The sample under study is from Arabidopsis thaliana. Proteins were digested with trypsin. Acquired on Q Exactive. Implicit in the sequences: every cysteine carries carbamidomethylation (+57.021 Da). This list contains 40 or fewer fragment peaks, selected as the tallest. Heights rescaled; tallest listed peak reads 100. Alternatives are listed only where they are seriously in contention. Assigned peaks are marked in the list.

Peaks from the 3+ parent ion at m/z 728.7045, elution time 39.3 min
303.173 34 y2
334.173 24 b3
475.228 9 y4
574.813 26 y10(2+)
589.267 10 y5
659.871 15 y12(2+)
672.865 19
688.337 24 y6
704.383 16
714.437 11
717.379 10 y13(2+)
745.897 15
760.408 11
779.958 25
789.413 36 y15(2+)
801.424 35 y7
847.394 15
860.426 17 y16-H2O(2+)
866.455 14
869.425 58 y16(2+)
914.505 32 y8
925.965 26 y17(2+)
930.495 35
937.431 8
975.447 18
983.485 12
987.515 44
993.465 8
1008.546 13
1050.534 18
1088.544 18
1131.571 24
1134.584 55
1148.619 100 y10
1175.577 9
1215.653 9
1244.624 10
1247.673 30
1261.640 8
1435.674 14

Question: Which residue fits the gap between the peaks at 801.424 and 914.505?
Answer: Here the gap is 113.081, a match for leucine or isoleucine (L/I) with its residue mass of 113.084.

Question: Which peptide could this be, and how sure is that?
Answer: YGLLCGSDGLPHLIVNGDQR
Confidence: near certain
Next best: n/a

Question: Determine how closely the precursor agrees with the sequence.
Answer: The calculated m/z equals 728.7004; accordingly, the error equals +5.6 ppm.